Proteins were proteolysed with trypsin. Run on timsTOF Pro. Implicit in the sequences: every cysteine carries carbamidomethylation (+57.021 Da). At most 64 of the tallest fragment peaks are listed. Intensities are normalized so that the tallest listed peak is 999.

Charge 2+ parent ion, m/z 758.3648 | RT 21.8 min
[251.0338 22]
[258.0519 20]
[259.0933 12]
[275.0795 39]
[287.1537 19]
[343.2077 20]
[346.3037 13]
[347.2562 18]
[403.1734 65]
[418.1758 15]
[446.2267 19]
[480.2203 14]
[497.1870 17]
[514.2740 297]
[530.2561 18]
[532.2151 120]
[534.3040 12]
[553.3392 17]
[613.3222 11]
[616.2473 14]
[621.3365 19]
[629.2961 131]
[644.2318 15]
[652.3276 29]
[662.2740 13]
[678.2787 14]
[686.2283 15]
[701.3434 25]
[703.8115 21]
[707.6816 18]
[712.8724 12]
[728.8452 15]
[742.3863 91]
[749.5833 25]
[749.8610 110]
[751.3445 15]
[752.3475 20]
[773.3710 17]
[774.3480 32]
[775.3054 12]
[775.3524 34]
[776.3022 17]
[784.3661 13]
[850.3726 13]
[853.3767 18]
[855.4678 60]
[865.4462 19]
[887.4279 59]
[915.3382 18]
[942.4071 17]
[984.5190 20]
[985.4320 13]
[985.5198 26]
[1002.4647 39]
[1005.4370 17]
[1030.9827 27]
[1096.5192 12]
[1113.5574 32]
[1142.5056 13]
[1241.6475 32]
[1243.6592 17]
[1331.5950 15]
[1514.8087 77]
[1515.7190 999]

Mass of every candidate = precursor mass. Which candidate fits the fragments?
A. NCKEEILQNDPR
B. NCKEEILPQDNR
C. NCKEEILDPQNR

Answer: C
Matched ions (b and y): 13 for A, 13 for B and 15 for C.

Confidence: high, 99%
Marked peaks: prec 1515.72, y4 514.27, y5 629.30, b4 532.22, prec-NH3²⁺ 749.86, y6 742.39, b3 403.17, y7 855.47, b7 887.43, b2 275.08, b8 1002.46, y9 1113.56, b6 774.35, y10 1241.65, y11²⁺ 701.34, b2-NH3 258.05, y8 984.52, y10²⁺ 621.34, internal-CKE 418.18, b5-NH3 644.23, b8-NH3 985.43, y9-NH3 1096.52, internal-EE 259.09